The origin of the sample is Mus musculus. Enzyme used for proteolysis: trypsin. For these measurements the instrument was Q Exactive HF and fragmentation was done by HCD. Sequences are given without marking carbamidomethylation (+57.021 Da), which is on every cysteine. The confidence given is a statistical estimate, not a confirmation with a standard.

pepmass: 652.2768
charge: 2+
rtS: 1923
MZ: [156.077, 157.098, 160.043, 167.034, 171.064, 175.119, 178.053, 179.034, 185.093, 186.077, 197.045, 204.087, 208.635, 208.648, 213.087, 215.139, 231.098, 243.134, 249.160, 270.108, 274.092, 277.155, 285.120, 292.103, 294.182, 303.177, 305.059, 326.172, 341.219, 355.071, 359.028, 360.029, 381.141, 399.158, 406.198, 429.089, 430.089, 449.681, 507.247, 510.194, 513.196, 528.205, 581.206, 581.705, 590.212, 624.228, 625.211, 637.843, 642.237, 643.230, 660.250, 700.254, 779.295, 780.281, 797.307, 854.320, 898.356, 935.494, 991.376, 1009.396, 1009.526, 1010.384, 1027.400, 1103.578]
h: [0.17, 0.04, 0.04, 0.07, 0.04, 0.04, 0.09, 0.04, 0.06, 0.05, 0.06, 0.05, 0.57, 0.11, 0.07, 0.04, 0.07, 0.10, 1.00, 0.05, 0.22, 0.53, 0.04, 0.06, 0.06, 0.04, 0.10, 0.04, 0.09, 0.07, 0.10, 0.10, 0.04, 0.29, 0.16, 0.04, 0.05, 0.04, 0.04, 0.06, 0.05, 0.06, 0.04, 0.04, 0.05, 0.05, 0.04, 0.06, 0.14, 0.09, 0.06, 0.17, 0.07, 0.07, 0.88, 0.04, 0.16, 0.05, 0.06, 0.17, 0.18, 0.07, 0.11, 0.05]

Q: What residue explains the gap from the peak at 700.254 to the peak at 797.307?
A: The distance between the peaks is 97.053, which fits the residue mass of proline (P), 97.053.

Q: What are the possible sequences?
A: YLETPGDENEH - 0.99

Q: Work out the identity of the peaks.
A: {"156.08": "y1", "213.09": "int(ET-H2O)", "215.14": "int(LE-CO)", "231.10": "int(ET)", "243.13": "int(LE)", "249.16": "a2", "270.11": "int(PGD)", "277.16": "b2", "285.12": "y2", "406.20": "b3", "449.68": "y8(2+)", "507.25": "b4", "510.19": "y4-H2O", "513.20": "int(PGDEN)", "528.21": "y4", "642.24": "int(PGDENE)", "643.23": "y5", "700.25": "y6", "779.30": "y7-H2O", "780.28": "y7-NH3", "797.31": "y7", "898.36": "y8", "1009.40": "y9-H2O", "1027.40": "y9"}

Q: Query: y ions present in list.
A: y1, y2, y4, y5, y6, y7, y8 and y9.

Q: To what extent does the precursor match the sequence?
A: The m/z calculates to 652.2755, so the error is +2.0 ppm.

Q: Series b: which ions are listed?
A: b2, b3 and b4.